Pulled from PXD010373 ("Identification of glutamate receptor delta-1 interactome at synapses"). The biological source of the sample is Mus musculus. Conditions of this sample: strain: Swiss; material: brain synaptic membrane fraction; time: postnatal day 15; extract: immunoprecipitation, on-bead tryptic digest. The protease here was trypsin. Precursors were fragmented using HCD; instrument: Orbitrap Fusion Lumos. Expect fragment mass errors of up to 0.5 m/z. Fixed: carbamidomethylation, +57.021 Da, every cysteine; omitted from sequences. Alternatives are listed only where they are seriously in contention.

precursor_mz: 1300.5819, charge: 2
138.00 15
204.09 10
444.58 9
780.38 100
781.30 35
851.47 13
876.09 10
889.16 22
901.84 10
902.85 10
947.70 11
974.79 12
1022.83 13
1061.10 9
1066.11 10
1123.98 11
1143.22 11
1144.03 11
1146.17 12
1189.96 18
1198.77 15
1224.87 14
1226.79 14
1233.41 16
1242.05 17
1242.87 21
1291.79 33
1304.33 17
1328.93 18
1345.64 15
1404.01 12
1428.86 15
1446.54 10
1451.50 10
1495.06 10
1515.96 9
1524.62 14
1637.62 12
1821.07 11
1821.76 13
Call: WESHGESSSELDEYLAPPPDAQR
Probability correct: 60%
Runners-up: none
Measured neutral mass: 2599.149 Da
Fragment assignments:
- y7, 780.38
- y7 13C, 781.30
- prec-H2O++, 1291.79
- y22-H2O++, 1198.77
- y8, 851.47
- y21++, 1143.22